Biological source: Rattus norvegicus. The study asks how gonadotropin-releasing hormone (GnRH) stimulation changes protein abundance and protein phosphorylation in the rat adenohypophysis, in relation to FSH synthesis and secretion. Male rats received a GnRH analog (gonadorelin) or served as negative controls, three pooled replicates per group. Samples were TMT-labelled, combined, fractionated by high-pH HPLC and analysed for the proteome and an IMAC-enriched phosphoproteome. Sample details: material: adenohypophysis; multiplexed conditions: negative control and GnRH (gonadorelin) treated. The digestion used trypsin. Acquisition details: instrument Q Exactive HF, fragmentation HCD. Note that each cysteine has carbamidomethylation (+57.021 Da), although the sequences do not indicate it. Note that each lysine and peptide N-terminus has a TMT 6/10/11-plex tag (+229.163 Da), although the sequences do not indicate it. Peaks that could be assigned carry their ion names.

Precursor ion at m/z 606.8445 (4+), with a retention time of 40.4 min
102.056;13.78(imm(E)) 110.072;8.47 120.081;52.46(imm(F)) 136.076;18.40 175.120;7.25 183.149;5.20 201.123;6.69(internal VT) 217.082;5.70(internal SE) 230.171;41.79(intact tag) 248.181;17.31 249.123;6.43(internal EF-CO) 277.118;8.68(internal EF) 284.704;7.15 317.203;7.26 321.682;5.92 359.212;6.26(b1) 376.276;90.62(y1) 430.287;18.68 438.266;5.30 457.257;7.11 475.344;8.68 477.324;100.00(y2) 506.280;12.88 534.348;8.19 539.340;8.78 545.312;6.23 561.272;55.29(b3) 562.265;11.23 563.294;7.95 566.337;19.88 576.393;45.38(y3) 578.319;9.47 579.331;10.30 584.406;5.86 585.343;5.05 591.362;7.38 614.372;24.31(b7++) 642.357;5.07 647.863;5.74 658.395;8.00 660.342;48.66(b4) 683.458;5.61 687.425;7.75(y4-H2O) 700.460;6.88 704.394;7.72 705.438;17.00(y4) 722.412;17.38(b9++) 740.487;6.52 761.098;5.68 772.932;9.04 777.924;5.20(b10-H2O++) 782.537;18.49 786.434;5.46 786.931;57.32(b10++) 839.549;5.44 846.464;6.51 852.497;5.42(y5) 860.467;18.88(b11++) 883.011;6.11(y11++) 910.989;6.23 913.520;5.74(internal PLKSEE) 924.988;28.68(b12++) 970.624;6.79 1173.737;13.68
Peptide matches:
1. ESDVPLKSEEFEVTK 0.99
Mods: only the fixed ones
Molecular formula: C100[13C]12H181N20[15N]3O35
Theoretical neutral mass: 2423.3404 Da
Backbone bonds with an ion: 10 of 14
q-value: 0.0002
From protein: Myeloid-derived growth factor (Mydgf, A0A8I5ZTQ0)
Position in protein: 124-138
Organism: Rattus norvegicus
Measured neutral mass: 2423.349 Da
Order not shown by the fragments: S2-D3, P5-K7, S8-E9